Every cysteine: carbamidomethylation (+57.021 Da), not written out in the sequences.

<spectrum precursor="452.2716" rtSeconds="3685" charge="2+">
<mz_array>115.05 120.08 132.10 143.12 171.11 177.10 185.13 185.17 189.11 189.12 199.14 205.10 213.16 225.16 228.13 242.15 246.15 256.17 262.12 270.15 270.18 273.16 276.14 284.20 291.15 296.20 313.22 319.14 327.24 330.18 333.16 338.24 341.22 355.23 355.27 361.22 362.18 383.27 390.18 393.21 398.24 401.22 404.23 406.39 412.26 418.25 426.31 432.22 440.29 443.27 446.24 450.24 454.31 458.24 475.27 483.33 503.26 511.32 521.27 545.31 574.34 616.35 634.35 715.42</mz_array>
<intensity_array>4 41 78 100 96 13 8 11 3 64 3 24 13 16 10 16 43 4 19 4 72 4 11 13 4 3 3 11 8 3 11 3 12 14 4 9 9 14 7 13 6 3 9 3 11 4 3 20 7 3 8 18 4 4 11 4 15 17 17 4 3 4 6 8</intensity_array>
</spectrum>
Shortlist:
#1 AVVLAGFGGL (confidence 0.99)
Formula: C43H70N10O11
Theoretical neutral mass: 902.5226 Da
Error: +6.7 ppm
Matched intensity: 79%
Cleavages seen: 8 of 9
Source protein: Synaptic vesicle membrane protein VAT-1 homolog-like (VAT1L, Q9HCJ6)
Position in protein: 44-53
Measured neutral mass: 902.529 Da
Order taken from the database: A1-V2
Fragment matches: {"115.05": "internal GG", "120.08": "imm F", "132.10": "y1+", "143.12": "a2+", "171.11": "b2+", "177.10": "internal GF-CO", "185.13": "internal LA", "185.17": "internal VL-CO", "189.12": "y2+", "199.14": "internal VV", "205.10": "internal GF", "213.16": "internal VL", "228.13": "y3-H2O+", "242.15": "internal LAG", "246.15": "y3+", "262.12": "internal GFG", "270.18": "b3+", "276.14": "internal AGF", "284.20": "internal VLA", "319.14": "internal GFGG", "333.16": "internal AGFG", "341.22": "internal VLAG", "355.27": "a4+", "383.27": "b4+", "393.21": "y4+", "426.31": "a5+", "443.27": "parent-H2O++", "450.24": "y5+", "454.31": "b5+", "483.33": "a6+", "511.32": "b6+", "521.27": "y6+", "634.35": "y7+", "715.42": "b8+"}

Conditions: The sample is from Homo sapiens. The fragmentation method was HCD.